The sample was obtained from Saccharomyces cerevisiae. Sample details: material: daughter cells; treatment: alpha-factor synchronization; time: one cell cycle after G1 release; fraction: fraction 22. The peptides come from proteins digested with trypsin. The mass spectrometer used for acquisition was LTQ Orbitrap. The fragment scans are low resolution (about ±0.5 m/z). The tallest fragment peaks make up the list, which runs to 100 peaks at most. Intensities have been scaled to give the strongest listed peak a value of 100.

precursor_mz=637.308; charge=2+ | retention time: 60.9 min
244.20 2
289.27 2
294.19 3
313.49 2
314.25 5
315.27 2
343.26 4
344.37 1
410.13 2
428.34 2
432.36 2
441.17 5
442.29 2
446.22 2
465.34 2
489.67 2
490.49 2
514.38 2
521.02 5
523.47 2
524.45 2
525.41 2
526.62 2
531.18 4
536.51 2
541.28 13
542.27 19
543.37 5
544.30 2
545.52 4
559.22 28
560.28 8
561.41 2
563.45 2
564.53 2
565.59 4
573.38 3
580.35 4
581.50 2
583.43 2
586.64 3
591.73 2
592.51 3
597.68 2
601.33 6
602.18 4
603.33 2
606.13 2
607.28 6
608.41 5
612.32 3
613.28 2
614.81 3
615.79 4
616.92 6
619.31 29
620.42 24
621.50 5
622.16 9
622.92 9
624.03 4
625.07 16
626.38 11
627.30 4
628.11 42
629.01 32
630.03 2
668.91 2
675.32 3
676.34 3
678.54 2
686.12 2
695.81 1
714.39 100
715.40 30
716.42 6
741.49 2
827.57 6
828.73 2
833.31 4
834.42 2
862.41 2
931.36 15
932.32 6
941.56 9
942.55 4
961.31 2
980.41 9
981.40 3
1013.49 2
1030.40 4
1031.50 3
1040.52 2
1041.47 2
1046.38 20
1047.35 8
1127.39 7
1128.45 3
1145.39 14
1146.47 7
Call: KVDGC[Carbamidomethyl]C[Carbamidomethyl]IFFK
Conf.: 99%
Other contenders: n/a
Chemical formula: C57H88N14O15S2 | Monoisotopic mass: 1272.5995 Da | Intensity explained: 43% | Backbone bonds with an ion: 6 of 9 | Species: Saccharomyces cerevisiae | Neutral mass: 1272.601 Da
Peak annotations: y2 at 294.19, b3 at 343.26, y3 at 441.17, y3 isotope at 442.29, b5-H2O at 542.27, b5-H2O isotope at 543.37, parent-H2O++ at 628.11, y5 at 714.39, y5 isotope at 715.40, b7 at 833.31, b7 isotope at 834.42, y7 at 931.36, y7 isotope at 932.32, b8 at 980.41, b8 isotope at 981.40, y8 at 1046.38, y8 isotope at 1047.35, y9 at 1145.39, y9 isotope at 1146.47